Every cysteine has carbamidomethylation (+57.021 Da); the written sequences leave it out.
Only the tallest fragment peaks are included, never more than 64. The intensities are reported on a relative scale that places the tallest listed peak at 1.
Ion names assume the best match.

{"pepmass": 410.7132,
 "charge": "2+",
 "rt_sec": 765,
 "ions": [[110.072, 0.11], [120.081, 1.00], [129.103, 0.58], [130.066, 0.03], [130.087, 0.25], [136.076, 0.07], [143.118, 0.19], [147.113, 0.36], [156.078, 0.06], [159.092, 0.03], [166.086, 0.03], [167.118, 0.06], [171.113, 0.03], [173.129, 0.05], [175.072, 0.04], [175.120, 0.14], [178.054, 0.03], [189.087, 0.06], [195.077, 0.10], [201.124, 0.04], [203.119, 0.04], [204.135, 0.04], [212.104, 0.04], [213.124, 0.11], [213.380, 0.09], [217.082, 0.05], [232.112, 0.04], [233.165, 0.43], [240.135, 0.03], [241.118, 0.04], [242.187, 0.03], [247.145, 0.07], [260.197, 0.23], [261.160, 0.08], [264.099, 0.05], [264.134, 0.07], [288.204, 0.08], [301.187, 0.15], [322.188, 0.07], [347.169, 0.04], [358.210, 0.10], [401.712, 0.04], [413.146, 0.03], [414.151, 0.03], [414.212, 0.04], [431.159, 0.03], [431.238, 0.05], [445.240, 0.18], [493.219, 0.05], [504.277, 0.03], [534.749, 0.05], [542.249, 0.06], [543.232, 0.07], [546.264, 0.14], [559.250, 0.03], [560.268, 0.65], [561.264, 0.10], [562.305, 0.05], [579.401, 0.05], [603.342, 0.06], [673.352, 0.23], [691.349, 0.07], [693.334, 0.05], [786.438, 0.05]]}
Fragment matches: 120.08 immonium F, 560.27 y6, 129.10 y1-H2O, 233.17 a2, 147.11 y1, 130.09 y1-NH3, 673.35 y7, 445.24 y5, 301.19 y3, 358.21 y4, 261.16 b2, 212.10 int. GPG, 401.71 precursor-H2O++, 204.14 y2
Rank 1: FLDSGPGK (99%)
Share of listed intensity explained: 57%
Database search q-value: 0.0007
Organism: Danio rerio
Residues the ladder does not order: none

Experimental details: The material is from Danio rerio. The sample: material: gastrointestinal tract. Enzyme used for proteolysis: trypsin. Instrument = Q Exactive HF; fragmentation = HCD.